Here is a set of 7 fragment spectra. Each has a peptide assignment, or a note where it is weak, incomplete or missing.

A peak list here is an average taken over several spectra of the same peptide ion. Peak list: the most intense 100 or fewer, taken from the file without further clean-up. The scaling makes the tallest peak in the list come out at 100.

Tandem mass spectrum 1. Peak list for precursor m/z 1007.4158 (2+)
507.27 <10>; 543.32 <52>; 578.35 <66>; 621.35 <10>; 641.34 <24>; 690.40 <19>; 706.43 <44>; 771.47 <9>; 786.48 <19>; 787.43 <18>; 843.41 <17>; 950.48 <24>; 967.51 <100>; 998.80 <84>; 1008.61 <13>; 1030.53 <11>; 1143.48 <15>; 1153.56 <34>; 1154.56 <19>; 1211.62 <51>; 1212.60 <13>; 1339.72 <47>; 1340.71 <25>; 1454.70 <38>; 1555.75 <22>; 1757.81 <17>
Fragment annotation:
  578.35 y5
  706.43 y6 +Q
  967.51 y8 +NF
  1153.56 y9 +W
  1339.72 y11 +EG
  1454.70 y12 +D
  1555.75 y13 +T
  950.48 y8-NH3
  543.32 b5-NH3
  786.48 b7-H2O
  843.41 b8-H2O
  1030.53 b9-NH3
  1143.48 b10-H2O
  998.80 precursor-H2O(2+)
  1154.56 y9 M+1
  1340.71 y11 M+1
Proposed sequence: QESNTDEGWNFQDNAMK 90%

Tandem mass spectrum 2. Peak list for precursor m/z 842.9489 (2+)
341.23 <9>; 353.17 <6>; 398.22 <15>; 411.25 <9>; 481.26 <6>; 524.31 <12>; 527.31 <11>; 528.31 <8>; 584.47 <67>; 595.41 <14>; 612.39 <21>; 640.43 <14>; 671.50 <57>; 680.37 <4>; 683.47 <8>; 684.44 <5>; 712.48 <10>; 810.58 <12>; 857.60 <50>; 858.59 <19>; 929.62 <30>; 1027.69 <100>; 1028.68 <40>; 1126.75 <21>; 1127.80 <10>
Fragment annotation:
  584.47 y6
  671.50 y7 +S
  857.60 y8 +W
  1027.69 y10 +VA
  1126.75 y11 +V
  341.23 b3-NH3
  640.43 b6-H2O
  810.58 b8-H2O
  858.59 y8 M+1
  1028.68 y10 M+1
  1127.80 y11 M+1
Proposed sequence: LEDNSVVAWSPAVVAK 90%

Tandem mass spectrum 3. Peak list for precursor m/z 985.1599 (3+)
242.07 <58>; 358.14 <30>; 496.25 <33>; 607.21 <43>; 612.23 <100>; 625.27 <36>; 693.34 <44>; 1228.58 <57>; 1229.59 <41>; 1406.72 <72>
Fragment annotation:
  693.34 y5
  1406.72 y12
  607.21 b6-NH3
Proposed sequence: PNPSDLPSQDAIQIANNISDLGQIYNR 60%

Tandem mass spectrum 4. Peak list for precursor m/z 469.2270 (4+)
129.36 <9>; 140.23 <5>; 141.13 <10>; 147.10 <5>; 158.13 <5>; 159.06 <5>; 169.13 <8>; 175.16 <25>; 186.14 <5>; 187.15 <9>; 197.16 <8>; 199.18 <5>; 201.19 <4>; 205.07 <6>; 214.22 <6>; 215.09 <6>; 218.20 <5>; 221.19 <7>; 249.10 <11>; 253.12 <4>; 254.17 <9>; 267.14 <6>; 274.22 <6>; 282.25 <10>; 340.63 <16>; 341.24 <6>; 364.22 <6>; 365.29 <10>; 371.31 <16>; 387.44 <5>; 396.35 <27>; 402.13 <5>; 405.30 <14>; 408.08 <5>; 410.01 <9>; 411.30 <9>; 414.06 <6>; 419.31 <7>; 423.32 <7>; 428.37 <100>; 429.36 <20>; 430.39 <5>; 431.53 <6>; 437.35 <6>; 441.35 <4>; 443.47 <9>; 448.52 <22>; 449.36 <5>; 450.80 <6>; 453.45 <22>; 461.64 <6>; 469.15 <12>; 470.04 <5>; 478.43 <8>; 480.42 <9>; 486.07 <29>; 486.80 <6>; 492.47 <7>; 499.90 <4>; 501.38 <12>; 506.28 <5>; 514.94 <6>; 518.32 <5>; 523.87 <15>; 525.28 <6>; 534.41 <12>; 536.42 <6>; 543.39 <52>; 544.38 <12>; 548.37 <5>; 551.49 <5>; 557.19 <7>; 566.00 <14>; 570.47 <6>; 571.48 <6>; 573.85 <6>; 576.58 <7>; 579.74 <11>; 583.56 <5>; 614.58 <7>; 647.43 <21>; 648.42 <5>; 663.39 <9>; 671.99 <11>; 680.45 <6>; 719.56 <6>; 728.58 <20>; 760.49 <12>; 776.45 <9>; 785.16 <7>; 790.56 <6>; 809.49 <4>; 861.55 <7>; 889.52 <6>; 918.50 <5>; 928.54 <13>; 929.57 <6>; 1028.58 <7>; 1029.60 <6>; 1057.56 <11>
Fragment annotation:
  175.16 y1 +R
  274.22 y2 +V
  371.31 y3 +P
  428.37 y4 +G
  543.39 y5 +D
  680.45 y6 +H
  809.49 y7 +E
  405.30 y7(2+)
  536.42 y9(2+) +FD
  410.01 y10(3+) +R
  671.99 y11(2+) +D
  448.52 y11(3+)
  728.58 y12(2+) +L
  486.07 y12(3+)
  785.16 y13(2+) +L
  523.87 y13(3+)
  205.07 b2 +M[Oxidation]G
  419.31 b4 +TL
  647.43 b6 +LD
  534.41 b14(3+)
  158.13 y1-NH3
  411.30 y4-NH3
  187.15 b2-H2O
  429.36 y4 M+1
  544.38 y5 M+1
  648.42 b6 M+1
Proposed sequence: M[Oxidation]GTLLDRFDEHDGPVR 99%

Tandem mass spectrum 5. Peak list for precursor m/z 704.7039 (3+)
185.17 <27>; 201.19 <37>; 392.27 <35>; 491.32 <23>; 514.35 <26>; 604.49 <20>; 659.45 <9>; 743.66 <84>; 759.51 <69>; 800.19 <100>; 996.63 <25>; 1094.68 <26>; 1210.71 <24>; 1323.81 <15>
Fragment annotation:
  759.51 y8
  1094.68 y11 +VVH
  743.66 y14(2+) +YID
  800.19 y15(2+) +L
  514.35 b5
  201.19 a2
Proposed sequence: LDDAVLYIDVVHANAAEGVK 60%

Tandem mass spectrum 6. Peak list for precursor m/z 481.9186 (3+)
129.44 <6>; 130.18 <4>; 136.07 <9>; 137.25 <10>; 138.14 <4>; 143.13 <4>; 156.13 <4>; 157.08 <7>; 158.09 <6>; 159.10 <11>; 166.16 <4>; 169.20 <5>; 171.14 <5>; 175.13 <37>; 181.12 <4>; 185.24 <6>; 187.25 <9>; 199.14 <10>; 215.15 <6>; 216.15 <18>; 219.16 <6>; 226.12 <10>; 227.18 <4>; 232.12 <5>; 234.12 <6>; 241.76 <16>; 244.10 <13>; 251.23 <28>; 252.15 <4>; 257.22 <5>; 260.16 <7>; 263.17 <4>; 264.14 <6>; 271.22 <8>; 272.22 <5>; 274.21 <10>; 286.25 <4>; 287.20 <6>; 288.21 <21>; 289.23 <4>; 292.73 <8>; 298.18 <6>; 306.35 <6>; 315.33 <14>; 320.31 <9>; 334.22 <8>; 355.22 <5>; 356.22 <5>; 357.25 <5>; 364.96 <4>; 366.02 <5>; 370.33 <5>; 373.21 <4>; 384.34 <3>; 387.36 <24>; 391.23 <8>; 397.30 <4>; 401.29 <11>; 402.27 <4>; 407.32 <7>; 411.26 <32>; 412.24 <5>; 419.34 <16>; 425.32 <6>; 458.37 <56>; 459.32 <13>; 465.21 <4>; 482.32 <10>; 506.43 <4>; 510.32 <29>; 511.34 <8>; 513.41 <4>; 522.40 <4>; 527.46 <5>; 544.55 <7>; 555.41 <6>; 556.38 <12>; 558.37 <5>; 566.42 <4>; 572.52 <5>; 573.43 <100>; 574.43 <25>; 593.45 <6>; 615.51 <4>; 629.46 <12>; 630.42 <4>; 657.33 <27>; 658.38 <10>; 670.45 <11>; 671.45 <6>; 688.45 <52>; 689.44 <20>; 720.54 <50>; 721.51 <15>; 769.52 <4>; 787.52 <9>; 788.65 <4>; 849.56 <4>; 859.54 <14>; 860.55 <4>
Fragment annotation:
  175.13 y1 +R
  288.21 y2 +L
  401.29 y3 +L
  458.37 y4 +G
  573.43 y5 +N[Deamidated]
  688.45 y6 +D
  787.52 y7 +V
  251.23 b2 +LH
  411.26 b3 +C[Carbamidomethyl]
  510.32 b4 +V
  657.33 b5 +F
  271.22 y2-NH3
  384.34 y3-NH3
  555.41 y5-H2O
  556.38 y5-NH3
  670.45 y6-H2O
  402.27 y3 M+1
  412.24 b3 M+1
  459.32 y4 M+1
  511.34 b4 M+1
  574.43 y5 M+1
  658.38 b5 M+1
  671.45 y6-H2O M+1
  689.44 y6 M+1
  788.65 y7 M+1
Proposed sequence: LHC[Carbamidomethyl]VFVDN[Deamidated]GLLR 99%

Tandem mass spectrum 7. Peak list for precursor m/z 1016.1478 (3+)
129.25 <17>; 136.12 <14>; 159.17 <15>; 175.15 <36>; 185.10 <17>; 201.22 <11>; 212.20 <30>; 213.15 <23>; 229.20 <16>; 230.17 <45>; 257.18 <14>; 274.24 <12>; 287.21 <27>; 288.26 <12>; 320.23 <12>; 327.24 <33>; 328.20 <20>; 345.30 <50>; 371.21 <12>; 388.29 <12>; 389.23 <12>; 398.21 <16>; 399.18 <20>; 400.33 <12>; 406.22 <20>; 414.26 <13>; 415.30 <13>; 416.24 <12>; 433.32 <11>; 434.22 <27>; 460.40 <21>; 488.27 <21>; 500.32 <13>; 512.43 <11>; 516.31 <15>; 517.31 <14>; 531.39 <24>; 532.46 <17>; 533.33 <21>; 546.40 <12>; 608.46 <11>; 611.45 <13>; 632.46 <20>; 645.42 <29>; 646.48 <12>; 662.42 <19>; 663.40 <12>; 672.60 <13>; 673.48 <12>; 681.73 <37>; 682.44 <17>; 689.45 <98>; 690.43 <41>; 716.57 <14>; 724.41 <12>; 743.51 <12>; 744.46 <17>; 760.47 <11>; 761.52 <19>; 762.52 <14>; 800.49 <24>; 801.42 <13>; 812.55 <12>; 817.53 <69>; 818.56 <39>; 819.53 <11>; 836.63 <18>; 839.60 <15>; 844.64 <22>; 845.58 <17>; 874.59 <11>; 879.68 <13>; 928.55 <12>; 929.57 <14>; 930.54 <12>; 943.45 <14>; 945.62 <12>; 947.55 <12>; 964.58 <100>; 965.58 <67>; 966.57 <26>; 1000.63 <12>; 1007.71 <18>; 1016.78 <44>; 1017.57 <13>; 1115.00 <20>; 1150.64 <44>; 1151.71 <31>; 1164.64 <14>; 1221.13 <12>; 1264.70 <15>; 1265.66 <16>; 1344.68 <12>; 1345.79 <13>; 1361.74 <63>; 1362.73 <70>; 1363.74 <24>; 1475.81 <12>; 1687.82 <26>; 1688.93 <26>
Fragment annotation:
  175.15 y1 +R
  274.24 y2 +V
  345.30 y3 +A
  460.40 y4 +D
  531.39 y5 +A
  632.46 y6 +T
  689.45 y7 +G
  817.53 y8 +Q
  964.58 y9 +F
  1150.64 y10 +W
  1264.70 y11 +N
  1361.74 y12 +P
  681.73 y12(2+)
  1475.81 y13 +N
  1687.82 y15 +PD
  844.64 y15(2+)
  230.17 b2 +ND
  287.21 b3 +G
  434.22 b4 +F
  533.33 b5 +V
  662.42 b6 +E
  761.52 b7 +V
  874.59 b8 +L
  945.62 b9 +A
  327.24 y3-H2O
  800.49 y8-NH3
  947.55 y9-NH3
  1344.68 y12-NH3
  212.20 b2-H2O
  516.31 b5-NH3
  928.55 b9-NH3
  406.22 a4
  159.17 imm. W
  690.43 y7 M+1
  801.42 y8-NH3 M+1
  818.56 y8 M+1
  965.58 y9 M+1
  1151.71 y10 M+1
  1345.79 y12-NH3 M+1
  1688.93 y15 M+1
Proposed sequence: NDGFVEVLAAQQSPDNPNWFQGTADAVR 99%

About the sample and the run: Taxonomy: Zea mays. Fragmentation | HCD. Fragment m/z values are accurate only to about 0.5.